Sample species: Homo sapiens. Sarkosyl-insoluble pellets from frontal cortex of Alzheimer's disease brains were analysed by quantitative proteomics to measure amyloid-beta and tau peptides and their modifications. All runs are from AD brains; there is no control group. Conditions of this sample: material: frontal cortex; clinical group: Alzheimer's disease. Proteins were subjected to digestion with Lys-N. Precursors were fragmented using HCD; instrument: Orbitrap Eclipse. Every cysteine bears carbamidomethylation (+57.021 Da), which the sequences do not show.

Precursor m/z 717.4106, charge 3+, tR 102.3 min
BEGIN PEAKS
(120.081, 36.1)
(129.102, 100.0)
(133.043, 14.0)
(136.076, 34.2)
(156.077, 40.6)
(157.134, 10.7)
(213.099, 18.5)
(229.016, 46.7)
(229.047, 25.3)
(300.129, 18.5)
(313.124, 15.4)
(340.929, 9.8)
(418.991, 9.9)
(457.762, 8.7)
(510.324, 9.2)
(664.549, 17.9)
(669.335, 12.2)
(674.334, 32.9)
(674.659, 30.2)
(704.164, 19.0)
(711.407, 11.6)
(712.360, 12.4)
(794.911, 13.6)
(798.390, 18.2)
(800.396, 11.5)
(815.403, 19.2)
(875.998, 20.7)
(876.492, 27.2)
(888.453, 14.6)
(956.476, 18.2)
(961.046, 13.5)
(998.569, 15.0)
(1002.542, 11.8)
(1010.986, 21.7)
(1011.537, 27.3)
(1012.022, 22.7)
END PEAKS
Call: KTAVETAVLLLRIDDIVSGH (confidence 90%)
Chemical formula: C95H164N26O30; Monoisotopic mass: 2149.2107 Da; Precursor error: -0.3 ppm; Intensity explained: 21%; Bond coverage: 6 of 19; Species: Homo sapiens; Stretches of unproven order: K1-T2, A3-V4, E5-L11, R12-V17
Matched peaks: 156.077 = y1, 213.099 = y2, 300.129 = y3, 711.407 = precursor-H2O³⁺, 875.998 = y16²⁺, 961.046 = y18²⁺, 1002.542 = y19-H2O²⁺, 1011.537 = y9